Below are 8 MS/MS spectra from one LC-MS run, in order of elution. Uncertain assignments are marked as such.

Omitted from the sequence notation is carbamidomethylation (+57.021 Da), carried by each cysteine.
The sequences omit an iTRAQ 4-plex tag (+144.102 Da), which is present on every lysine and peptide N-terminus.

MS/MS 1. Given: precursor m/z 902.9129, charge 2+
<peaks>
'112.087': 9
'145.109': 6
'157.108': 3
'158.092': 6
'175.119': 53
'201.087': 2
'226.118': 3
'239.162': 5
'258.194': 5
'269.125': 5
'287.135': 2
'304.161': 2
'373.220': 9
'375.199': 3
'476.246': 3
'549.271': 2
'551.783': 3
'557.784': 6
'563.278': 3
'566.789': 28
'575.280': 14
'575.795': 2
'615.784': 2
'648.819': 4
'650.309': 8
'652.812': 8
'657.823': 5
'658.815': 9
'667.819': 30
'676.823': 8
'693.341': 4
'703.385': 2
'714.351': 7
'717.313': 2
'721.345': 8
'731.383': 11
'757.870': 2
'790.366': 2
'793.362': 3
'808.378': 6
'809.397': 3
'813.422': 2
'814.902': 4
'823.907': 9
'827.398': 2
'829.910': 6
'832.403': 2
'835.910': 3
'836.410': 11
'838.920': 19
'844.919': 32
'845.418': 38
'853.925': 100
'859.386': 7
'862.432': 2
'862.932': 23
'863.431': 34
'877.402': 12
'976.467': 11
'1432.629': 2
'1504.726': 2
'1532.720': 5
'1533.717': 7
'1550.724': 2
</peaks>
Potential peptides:
1. LDSDRVS[+79.9663]SASSTAER: 0.75
2. LDSDRVSS[+79.9663]ASSTAER: 0.20
Protein match: Afadin (Afdn, Q9QZQ1); Location: 555-569; Measured neutral mass: 1803.811 Da
Assigned peaks, assuming the first: {"y1": 175.119, "y2": 304.161, "y3": 375.199, "y4": 476.246, "y5": 563.278, "y6": 650.309, "y7": 721.345, "y8": 808.378, "y11++": 615.784, "b1": 258.194, "b2": 373.220, "b4": 575.280, "b5": 731.383, "y1-H2O": 157.108, "y1-NH3": 158.092, "y2-NH3": 287.135, "y8-H2O": 790.366, "y9-H3PO4": 877.402, "y10-H3PO4": 976.467, "y11-H3PO4++": 566.789, "y13-H3PO4++": 667.819, "b5-NH3": 714.351, "b6-NH3": 813.422, "b14-H3PO4": 1532.720, "a5": 703.385, "prec-H3PO4++": 853.925, "AE internal": 201.087, "R-NH3 immonium": 112.087, "cleaved tag": 145.109, "b14-H3PO4 isotope": 1533.717}

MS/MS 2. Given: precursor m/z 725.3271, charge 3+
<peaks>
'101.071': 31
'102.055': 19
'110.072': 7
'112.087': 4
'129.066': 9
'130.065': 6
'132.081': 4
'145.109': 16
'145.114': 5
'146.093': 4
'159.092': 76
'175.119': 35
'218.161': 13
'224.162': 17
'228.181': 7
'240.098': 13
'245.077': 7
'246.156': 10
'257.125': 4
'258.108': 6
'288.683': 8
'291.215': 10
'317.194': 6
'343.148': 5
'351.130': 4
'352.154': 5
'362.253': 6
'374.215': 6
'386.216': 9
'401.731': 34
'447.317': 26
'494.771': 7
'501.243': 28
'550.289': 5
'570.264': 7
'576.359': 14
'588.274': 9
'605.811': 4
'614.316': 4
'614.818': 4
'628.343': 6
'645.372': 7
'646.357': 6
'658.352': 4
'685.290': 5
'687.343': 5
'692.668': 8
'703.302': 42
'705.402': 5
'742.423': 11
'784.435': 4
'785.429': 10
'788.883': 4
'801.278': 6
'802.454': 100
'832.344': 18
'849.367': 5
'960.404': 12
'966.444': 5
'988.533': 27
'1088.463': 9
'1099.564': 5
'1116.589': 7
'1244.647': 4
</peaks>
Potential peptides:
1. TAS[+79.9663]DSDEQQWPEEKR: 0.85
2. TASDS[+79.9663]DEQQWPEEKR: 0.10
Modifications: phosphorylation on S3; Theoretical neutral mass: 2172.9568 Da; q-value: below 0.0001; Protein match: Sister chromatid cohesion protein PDS5 homolog B (Pds5b, Q4VA53); Location: 1253-1267; Measured neutral mass: 2172.959 Da; Stretches of unproven order: S3-D6
Assigned peaks, assuming the first: {"y1": 175.119, "y2": 447.317, "y2++": 224.162, "y3": 576.359, "y3++": 288.683, "y4": 705.402, "y5": 802.454, "y5++": 401.731, "y6": 988.533, "y6++": 494.771, "y7": 1116.589, "y8": 1244.647, "b1": 246.156, "b2": 317.194, "b6": 801.278, "y5-NH3": 785.429, "y7-NH3": 1099.564, "y7-NH3++": 550.289, "y8-NH3++": 614.316, "b3-H3PO4": 386.216, "b4-H3PO4": 501.243, "b5-H3PO4": 588.274, "b6-H3PO4": 703.302, "b7-H3PO4": 832.344, "b8-H3PO4": 960.404, "b9-H3PO4": 1088.463, "a1": 218.161, "prec-H3PO4+++": 692.668, "EQ-H2O internal": 240.098, "DE internal": 245.077, "QQ internal": 257.125, "EQ internal": 258.108, "PEEK internal": 628.343, "Q immonium": 101.071, "E immonium": 102.055, "R-NH3 immonium": 112.087, "W immonium": 159.092, "cleaved tag": 145.109, "y8-NH3++ isotope": 614.818}

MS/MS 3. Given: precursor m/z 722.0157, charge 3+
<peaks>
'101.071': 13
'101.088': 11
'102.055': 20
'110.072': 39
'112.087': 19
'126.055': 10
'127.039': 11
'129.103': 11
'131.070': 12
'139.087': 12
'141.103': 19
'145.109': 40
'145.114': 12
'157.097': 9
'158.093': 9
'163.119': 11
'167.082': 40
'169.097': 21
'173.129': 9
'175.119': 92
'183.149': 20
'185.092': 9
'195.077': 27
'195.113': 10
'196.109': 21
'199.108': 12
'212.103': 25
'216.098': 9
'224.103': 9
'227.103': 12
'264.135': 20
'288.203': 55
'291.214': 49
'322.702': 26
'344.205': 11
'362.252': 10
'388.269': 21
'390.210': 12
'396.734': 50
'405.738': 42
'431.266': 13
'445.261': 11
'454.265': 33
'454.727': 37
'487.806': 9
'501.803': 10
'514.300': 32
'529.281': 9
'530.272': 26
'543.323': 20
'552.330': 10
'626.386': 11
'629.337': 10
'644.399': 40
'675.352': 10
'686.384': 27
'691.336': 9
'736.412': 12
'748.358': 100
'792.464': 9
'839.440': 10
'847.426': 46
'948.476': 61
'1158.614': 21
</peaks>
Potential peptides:
1. KASS[+79.9663]PS[+79.9663]PLTVGTAESQR: 0.85
2. KAS[+79.9663]SPS[+79.9663]PLTVGTAESQR: 0.15
Modifications: phosphorylation on S4 and phosphorylation on S6; Theoretical neutral mass: 2163.0218 Da; Protein match: mRNA-decapping enzyme 1A (Dcp1a, Q91YD3); Location: 540-556; Measured neutral mass: 2163.025 Da; Stretches of unproven order: K1-S6, P7-L8, T12-E14, S15-Q16
Assigned peaks, assuming the first: {"y1": 175.119, "y3": 390.210, "y6": 691.336, "y7": 748.358, "y8": 847.426, "y9": 948.476, "y11": 1158.614, "y1-NH3": 158.093, "b4-H3PO4": 644.399, "b4-H3PO4++": 322.702, "b6-H3PO4++": 454.727, "Q immonium": 101.071, "E immonium": 102.055, "R-NH3 immonium": 112.087, "cleaved tag": 145.109}

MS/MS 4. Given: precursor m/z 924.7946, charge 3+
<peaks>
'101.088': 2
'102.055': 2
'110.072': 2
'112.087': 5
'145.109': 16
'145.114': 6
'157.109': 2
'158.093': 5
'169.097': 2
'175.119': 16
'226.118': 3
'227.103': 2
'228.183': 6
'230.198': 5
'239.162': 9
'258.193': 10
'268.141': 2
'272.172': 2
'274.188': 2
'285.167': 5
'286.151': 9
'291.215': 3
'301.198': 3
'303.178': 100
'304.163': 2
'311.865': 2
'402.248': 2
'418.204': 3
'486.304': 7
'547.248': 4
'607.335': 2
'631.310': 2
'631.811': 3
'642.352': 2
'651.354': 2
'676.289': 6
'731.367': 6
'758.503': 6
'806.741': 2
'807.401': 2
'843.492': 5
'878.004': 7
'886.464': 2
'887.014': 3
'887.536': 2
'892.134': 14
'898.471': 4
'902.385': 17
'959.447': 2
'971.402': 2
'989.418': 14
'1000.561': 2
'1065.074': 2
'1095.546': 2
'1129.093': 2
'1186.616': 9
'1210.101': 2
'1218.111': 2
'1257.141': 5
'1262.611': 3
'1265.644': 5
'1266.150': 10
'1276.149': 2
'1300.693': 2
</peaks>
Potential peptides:
1. LVEKES[+79.9663]QESLKSPEEEDQR: 0.95
Modifications: phosphorylation on S6; Theoretical neutral mass: 2771.3592 Da; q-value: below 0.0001; Protein match: Nestin (Nes, Q6P5H2); Location: 808-826; Measured neutral mass: 2771.362 Da; Stretches of unproven order: V2-E3, S6-E8, S9-L10, P13-E14
Assigned peaks: {"y1": 175.119, "y2": 303.178, "y3": 418.204, "y4": 547.248, "y5": 676.289, "y7": 902.385, "y8": 989.418, "y9++": 631.310, "y11++": 731.367, "b1": 258.193, "b3": 486.304, "b4": 758.503, "b5": 887.536, "y1-H2O": 157.109, "y1-NH3": 158.093, "y2-H2O": 285.167, "y2-NH3": 286.151, "y8-H2O": 971.402, "b8-H3PO4++": 607.335, "b9-H3PO4": 1300.693, "b11-H3PO4++": 843.492, "b12-H3PO4++": 887.014, "b16-H3PO4++": 1129.093, "b17-H3PO4++": 1186.616, "a1": 230.198, "prec-H3PO4+++": 892.134, "PE internal": 227.103, "EK internal": 402.248, "E immonium": 102.055, "R-NH3 immonium": 112.087, "cleaved tag": 145.109, "y9++ isotope": 631.811}

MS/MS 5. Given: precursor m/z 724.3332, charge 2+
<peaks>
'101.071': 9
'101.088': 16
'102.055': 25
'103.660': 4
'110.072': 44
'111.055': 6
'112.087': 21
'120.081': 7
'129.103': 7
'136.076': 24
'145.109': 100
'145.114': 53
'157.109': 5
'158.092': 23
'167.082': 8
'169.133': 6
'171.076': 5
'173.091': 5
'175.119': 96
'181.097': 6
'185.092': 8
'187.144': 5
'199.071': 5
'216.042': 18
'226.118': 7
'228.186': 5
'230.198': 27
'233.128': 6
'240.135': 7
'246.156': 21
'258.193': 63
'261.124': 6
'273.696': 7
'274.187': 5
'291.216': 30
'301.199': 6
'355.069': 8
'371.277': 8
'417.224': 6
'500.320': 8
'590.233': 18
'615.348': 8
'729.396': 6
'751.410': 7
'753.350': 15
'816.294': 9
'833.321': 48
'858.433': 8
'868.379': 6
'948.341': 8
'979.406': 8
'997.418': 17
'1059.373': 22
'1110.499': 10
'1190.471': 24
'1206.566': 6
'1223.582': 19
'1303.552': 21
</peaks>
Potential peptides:
1. LIEDNEY[+79.9663]TAR: 0.85
2. IIEDNEY[+79.9663]TAR: 0.10
Modifications: phosphorylation on Y7; Theoretical neutral mass: 1446.6514 Da; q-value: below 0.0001; Measured neutral mass: 1446.652 Da; Stretches of unproven order: Y7-T8
Assigned peaks, assuming the first: {"y1": 175.119, "y2": 246.156, "y4": 590.233, "y6": 833.321, "y7": 948.341, "y9": 1190.471, "b1": 258.193, "b2": 371.277, "b3": 500.320, "b4": 615.348, "b5": 729.396, "b6": 858.433, "y1-H2O": 157.109, "y1-NH3": 158.092, "y6-NH3": 816.294, "y8-H2O": 1059.373, "a1": 230.198, "TA internal": 173.091, "E immonium": 102.055, "R-NH3 immonium": 112.087, "Y immonium": 136.076, "Y(ph) immonium": 216.042, "cleaved tag": 145.109}

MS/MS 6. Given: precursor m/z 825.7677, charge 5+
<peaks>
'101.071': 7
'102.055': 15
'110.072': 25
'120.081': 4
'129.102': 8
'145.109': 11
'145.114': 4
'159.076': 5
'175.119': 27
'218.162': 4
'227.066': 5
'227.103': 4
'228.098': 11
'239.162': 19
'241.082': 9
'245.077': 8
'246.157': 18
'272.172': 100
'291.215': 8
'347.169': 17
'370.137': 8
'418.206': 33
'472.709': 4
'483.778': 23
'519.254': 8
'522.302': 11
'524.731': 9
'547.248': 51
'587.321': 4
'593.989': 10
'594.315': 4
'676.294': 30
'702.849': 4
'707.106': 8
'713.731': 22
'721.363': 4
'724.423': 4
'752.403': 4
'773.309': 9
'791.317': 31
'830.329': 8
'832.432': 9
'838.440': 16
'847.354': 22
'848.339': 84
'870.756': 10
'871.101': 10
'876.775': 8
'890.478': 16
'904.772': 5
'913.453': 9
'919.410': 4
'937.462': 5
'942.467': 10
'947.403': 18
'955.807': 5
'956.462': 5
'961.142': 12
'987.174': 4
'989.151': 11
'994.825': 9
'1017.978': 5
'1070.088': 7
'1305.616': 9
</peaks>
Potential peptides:
1. SDAEEDGVTGS[+79.9663]QDEEDSKPKAEEDEILNRS[+79.9663]PR: 0.70
2. SDAEEDGVTGSQDEEDS[+79.9663]KPKAEEDEILNRS[+79.9663]PR: 0.10
3. SDAEEDGVT[+79.9663]GSQDEEDSKPKAEEDEILNRS[+79.9663]PR: 0.10
Protein match: Calnexin (Canx, P35564); Location: 553-584; Measured neutral mass: 4123.802 Da
Assigned peaks, assuming the first: {"y1": 175.119, "y2": 272.172, "y19+++": 870.756, "b2": 347.169, "b3": 418.206, "b4": 547.248, "b5": 676.294, "b6": 791.317, "b7": 848.339, "b8": 947.403, "y6-H3PO4": 724.423, "y8-H3PO4++": 483.778, "y14-H3PO4++": 890.478, "y16-H3PO4++": 1070.088, "b6-H2O": 773.309, "b7-H2O": 830.329, "a4": 519.254, "a8": 919.410, "TG internal": 159.076, "ED-H2O internal": 227.066, "ED internal": 245.077, "Q immonium": 101.071, "E immonium": 102.055, "cleaved tag": 145.109}

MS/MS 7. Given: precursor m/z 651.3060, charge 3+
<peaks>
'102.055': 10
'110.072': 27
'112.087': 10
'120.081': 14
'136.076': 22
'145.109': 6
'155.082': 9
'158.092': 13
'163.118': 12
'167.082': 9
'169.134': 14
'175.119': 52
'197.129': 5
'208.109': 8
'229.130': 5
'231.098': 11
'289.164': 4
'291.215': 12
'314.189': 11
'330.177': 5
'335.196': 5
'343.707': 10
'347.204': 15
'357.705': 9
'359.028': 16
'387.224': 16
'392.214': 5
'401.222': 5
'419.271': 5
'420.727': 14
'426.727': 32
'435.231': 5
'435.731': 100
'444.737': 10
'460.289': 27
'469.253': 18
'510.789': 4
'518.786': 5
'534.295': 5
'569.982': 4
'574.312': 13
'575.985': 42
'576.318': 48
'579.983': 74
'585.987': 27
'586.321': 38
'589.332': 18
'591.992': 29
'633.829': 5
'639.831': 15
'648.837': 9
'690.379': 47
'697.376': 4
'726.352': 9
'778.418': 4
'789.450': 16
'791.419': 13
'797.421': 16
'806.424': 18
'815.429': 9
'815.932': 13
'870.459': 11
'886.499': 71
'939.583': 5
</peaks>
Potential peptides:
1. GSLS[+79.9663]RSSS[+79.9663]PVTELTAR: 0.80
2. GSLSRS[+79.9663]SS[+79.9663]PVTELTAR: 0.10
Protein match: Serine/arginine repetitive matrix protein 2 (Srrm2, Q8BTI8); Location: 1061-1076; Measured neutral mass: 1950.896 Da
Assigned peaks, assuming the first: {"y1": 175.119, "y3": 347.204, "y4": 460.289, "y5": 589.332, "y6": 690.379, "y7": 789.450, "y8": 886.499, "b2": 289.164, "y1-NH3": 158.092, "y2-NH3": 229.130, "y3-NH3": 330.177, "b5-H3PO4++": 314.189, "b6-H3PO4++": 357.705, "b7-H3PO4++": 401.222, "E immonium": 102.055, "R-NH3 immonium": 112.087, "cleaved tag": 145.109}

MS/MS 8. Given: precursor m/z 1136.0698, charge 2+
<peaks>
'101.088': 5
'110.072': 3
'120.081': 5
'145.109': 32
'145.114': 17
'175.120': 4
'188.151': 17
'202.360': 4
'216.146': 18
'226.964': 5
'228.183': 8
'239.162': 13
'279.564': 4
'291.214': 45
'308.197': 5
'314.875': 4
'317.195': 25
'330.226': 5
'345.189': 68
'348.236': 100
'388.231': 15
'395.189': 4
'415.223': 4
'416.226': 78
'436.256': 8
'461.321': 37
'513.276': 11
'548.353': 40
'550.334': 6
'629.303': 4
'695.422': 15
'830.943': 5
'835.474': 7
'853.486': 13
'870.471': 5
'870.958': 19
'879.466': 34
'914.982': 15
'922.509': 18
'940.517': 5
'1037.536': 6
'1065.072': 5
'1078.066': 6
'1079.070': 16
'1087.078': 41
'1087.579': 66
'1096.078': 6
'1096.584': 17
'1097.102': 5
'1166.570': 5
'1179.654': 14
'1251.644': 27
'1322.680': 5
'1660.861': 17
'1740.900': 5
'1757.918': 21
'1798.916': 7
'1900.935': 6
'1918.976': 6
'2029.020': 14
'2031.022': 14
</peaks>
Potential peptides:
1. AEAPPLQREDS[+79.9663]GTFSLGK: 0.95
Modifications: phosphorylation on S11; Theoretical neutral mass: 2270.1188 Da; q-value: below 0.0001; Protein match: Interferon-inducible double-stranded RNA-dependent protein kinase activator A (Prkra, Q9WTX2); Location: 8-25; Measured neutral mass: 2270.125 Da; Stretches of unproven order: P5-D10, G12-T13
Assigned peaks: {"y1": 291.214, "y2": 348.236, "y3": 461.321, "y4": 548.353, "y5": 695.422, "y7": 853.486, "b1": 216.146, "b2": 345.189, "b3": 416.226, "b4": 513.276, "b10": 1251.644, "y2-H2O": 330.226, "y7-H2O": 835.474, "y8-H3PO4": 922.509, "y9-H3PO4": 1037.536, "y11-H3PO4": 1322.680, "y14-H3PO4++": 830.943, "y15-H3PO4": 1757.918, "y15-H3PO4++": 879.466, "y16-H3PO4++": 914.982, "a1": 188.151, "a2": 317.195, "a3": 388.231, "prec-H3PO4++": 1087.078, "PPL internal": 308.197, "PPLQ internal": 436.256, "F immonium": 120.081, "cleaved tag": 145.109, "prec-H3PO4++ isotope": 1087.579}

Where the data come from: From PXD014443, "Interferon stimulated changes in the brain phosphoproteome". The sample was obtained from Mus musculus. Protease for the digest: trypsin. Run on Q Exactive.